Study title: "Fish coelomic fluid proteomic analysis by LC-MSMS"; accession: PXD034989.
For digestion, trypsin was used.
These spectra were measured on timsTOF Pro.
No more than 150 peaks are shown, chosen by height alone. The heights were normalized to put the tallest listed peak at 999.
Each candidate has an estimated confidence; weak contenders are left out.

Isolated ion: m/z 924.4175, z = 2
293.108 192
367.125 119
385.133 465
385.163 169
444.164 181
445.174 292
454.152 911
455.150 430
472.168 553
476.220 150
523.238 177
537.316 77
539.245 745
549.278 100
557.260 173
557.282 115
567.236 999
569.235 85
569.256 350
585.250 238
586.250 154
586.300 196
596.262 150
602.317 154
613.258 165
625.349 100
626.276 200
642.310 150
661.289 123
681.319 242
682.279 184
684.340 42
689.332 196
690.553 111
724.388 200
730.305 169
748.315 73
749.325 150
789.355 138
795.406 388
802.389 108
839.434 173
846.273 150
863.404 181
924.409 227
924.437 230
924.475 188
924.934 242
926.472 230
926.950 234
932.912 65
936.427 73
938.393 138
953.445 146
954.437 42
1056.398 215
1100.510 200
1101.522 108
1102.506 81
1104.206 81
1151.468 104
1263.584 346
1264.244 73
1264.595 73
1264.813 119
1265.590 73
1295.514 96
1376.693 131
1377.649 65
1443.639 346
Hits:
1) [-17.0265]-QSEGSLYFDNTSLFEK: 0.90
Mods: cyclisation to pyroglutamate on the N-terminus
Bonds covered: 6 of 15
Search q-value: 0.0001
Order not fixed by the main ion series: Q1-G4, D9-N10, T11-K16
Fragment assignments: 567.236 -> b6-H2O, 454.152 -> b5-H2O, 539.245 -> internal-LYFD, 472.168 -> b5, 385.133 -> b4, 1263.584 -> y10, 585.250 -> b6, 724.388 -> y6, 1100.510 -> y9, 730.305 -> b7-H2O, 586.250 -> b6 M+1, 953.445 -> y8, 1376.693 -> y11, 367.125 -> b4-H2O, 1101.522 -> y9 M+1, 1295.514 -> b12-NH3, 748.315 -> b7, 936.427 -> y8-NH3, 1264.595 -> y10 M+1, 1265.590 -> y10 M+2